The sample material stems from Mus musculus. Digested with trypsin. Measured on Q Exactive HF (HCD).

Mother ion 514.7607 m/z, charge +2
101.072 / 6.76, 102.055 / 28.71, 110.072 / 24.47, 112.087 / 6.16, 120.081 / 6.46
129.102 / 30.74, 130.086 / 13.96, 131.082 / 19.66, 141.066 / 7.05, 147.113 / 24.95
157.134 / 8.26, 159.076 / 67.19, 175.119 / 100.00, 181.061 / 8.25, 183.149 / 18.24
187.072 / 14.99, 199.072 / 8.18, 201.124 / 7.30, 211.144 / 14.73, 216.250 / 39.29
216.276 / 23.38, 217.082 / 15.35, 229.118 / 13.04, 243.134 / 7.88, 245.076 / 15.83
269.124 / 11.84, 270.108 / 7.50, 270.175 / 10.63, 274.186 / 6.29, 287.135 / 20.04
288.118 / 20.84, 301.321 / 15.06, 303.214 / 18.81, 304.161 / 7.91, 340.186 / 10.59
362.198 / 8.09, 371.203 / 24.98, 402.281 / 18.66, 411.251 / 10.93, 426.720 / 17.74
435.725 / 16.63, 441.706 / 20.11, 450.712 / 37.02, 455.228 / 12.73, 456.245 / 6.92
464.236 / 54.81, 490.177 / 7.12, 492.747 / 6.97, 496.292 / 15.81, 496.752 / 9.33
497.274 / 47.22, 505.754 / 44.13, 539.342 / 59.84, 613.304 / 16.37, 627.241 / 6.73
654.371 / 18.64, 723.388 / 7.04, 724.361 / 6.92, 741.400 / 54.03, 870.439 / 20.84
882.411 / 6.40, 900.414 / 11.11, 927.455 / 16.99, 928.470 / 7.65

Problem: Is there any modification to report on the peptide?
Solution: No, none.

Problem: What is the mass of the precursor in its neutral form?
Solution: Mass (neutral) 1027.507 Da, computed as (m/z − 1.00728) × 2.

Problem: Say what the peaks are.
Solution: 147.113: y1+ +K, 303.214: y2+ +R, 402.281: y3+ +V, 539.342: y4+ +H, 270.175: y4++, 654.371: y5+ +D, 741.400: y6+ +S, 371.203: y6++, 870.439: y7+ +E, 435.725: y7++, 927.455: y8+ +G, 464.236: y8++, 159.076: b2+ +TG, 288.118: b3+ +E, 490.177: b5+ +SD, 627.241: b6+ +H, 882.411: b8+ +VR, 441.706: b8++, 129.102: y1-H2O+, 130.086: y1-NH3+, 723.388: y6-H2O+, 362.198: y6-H2O++, 426.720: y7-H2O++, 455.228: y8-H2O++, 141.066: b2-H2O+, 270.108: b3-H2O+, 131.082: a2+, 505.754: precursor-H2O++, 187.072: internal-GE, 199.072: internal-ES-H2O, 217.082: internal-ES, 102.055: Imm-E, 110.072: Imm-H, 112.087: Imm-R-NH3

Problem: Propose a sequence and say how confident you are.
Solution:
* TGESDHVRK	confident